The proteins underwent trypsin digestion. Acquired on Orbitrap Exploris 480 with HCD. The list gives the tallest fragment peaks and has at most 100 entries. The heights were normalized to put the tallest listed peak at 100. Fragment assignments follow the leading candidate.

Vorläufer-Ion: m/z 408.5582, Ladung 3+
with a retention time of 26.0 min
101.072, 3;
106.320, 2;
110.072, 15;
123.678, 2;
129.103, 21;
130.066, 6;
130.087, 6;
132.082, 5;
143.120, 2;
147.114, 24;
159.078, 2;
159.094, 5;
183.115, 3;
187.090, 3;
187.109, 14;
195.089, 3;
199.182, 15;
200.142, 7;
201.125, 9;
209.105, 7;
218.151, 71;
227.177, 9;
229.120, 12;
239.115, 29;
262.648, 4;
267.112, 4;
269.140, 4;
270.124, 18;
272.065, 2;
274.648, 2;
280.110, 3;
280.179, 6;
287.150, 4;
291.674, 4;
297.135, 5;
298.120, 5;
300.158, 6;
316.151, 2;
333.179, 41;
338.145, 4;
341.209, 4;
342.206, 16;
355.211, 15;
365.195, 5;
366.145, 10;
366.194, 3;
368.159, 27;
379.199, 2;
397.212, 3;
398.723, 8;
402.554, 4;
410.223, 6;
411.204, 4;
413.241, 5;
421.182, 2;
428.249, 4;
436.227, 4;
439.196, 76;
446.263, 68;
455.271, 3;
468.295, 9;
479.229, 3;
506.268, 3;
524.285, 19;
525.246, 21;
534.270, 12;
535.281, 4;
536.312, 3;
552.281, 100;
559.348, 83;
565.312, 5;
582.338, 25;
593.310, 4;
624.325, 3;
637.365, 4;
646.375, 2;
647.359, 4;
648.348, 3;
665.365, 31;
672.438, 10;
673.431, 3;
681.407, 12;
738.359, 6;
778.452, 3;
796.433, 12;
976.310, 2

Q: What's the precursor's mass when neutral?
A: Multiplying (m/z − 1.00728) by 3 gives a neutral mass of 1222.653 Da.

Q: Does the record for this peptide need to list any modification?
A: No reportable modification.

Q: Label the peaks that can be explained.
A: 147.114 [y1 +K]; 218.151 [y2 +A]; 355.211 [y3 +H]; 468.295 [y4 +I]; 582.338 [y5 +N]; 291.674 [y5 2+]; 681.407 [y6 +V]; 341.209 [y6 2+]; 796.433 [y7 +D]; 398.723 [y7 2+]; 129.103 [y1-H2O]; 130.087 [y1-NH3]; 200.142 [y2-H2O]; 201.125 [y2-NH3]; 565.312 [y5-NH3]; 446.263 [y8-H2O 2+]; 297.135 [b2-H2O]; 298.120 [b2-NH3]; 410.223 [b3-H2O]; 411.204 [b3-NH3]; 525.246 [b4-H2O]; 738.359 [b6-H2O]; 101.072 [a1]; 287.150 [a2]; 402.554 [precursor-H2O 3+]; 365.195 [int. NIH]; 110.072 [imm H]; 159.094 [imm W]

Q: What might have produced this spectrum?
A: QWLDVNIHAK (prob. 0.99)
Apparently also in the isolation window: THEALILLDAK [z=3] - 239.115 [b2]; 333.179 [y3]; 368.159 [b3]; 439.196 [b4]; 552.281 [b5]; 559.348 [y5]; 665.365 [b6]; 778.452 [b7]